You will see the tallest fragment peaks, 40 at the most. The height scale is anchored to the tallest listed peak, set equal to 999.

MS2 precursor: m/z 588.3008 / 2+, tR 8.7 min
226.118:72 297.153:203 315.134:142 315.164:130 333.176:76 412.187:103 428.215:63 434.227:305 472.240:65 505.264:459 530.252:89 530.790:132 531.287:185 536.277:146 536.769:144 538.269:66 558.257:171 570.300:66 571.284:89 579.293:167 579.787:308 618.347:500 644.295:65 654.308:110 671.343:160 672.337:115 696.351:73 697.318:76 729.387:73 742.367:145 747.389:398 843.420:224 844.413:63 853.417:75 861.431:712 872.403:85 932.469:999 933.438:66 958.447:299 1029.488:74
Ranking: {"ATAE[+57.0215]QLATDAK": "75%"}
Identified fragments:
226.118 72 b3-H2O
297.153 203 ?
315.134 142 ?
315.164 130 y3-H2O
333.176 76 y3
412.187 103 b4-H2O
428.215 63 int(E[+57.0215]QL)
434.227 305 y4
472.240 65 ?
505.264 459 y5
530.252 89 ?
530.790 132 ?
531.287 185 ?
536.277 146 ?
536.769 144 ?
538.269 66 ?
558.257 171 b5
570.300 66 ?
571.284 89 ?
579.293 167 p-H2O++
579.787 308 p-NH3++
618.347 500 y6
644.295 65 ?
654.308 110 b6-NH3
671.343 160 b6
672.337 115 ?
696.351 73 ?
697.318 76 ?
729.387 73 y7-NH3
742.367 145 b7
747.389 398 ?
843.420 224 b8
844.413 63 ?
853.417 75 ?
861.431 712 ?
872.403 85 ?
932.469 999 y8
933.438 66 ?
958.447 299 b9
1029.488 74 b10

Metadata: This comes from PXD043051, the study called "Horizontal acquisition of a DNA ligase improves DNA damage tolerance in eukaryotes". Sampled organism(s): Adineta vaga. Experimental condition: material: whole animal soluble protein extract. Enzymatic digestion was performed using trypsin. MS used: timsTOF Pro.